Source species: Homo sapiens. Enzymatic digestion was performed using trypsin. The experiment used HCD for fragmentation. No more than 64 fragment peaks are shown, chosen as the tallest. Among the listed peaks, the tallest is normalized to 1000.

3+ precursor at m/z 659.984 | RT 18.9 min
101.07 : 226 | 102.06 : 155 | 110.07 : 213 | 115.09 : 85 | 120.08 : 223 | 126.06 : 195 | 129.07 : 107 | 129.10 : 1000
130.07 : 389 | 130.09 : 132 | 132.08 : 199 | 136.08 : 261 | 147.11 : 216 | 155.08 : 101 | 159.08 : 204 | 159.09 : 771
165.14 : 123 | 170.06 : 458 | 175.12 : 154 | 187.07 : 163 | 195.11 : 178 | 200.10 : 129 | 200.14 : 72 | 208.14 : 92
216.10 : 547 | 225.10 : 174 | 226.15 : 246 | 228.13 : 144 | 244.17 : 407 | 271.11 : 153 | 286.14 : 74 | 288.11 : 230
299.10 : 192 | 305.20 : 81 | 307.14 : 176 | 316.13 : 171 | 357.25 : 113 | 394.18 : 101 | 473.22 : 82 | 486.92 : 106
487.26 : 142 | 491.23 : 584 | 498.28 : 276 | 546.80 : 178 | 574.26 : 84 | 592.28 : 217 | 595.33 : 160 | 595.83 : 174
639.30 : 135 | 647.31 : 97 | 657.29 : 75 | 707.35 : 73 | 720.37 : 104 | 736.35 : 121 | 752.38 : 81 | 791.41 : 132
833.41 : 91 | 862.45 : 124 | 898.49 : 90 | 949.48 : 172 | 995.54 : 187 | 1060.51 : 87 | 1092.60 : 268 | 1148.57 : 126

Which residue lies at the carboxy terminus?
Residue: lysine (K).

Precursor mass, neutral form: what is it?
In daltons, 1976.930, from (m/z − 1.00728) × 3.

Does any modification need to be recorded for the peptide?
Reportable modification: yes; carbamidomethylation on C17.

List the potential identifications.
WETGEVQAQSAAKTPSC[Carbamidomethyl]K (0.99)

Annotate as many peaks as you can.
101.07 (Q immonium), 102.06 (E immonium), 129.10 (y1-H2O+), 130.09 (y1-NH3+), 147.11 (y1+), 159.09 (W immonium), 286.14 (internal-GEV), 307.14 (y2+), 316.13 (b2+), 394.18 (y3+), 473.22 (y4-H2O+), 491.23 (y4+), 574.26 (y5-H2O+), 592.28 (y5+), 720.37 (y6+), 791.41 (y7+), 862.45 (y8+), 949.48 (y9+), 1060.51 (y10-NH3+), 1148.57 (y11+)

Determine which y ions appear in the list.
y1, y2, y3, y4, y5, y6, y7, y8, y9 and y11.

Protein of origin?
Lymphocyte-specific protein 1 (LSP1, P33241), residues 267 to 284.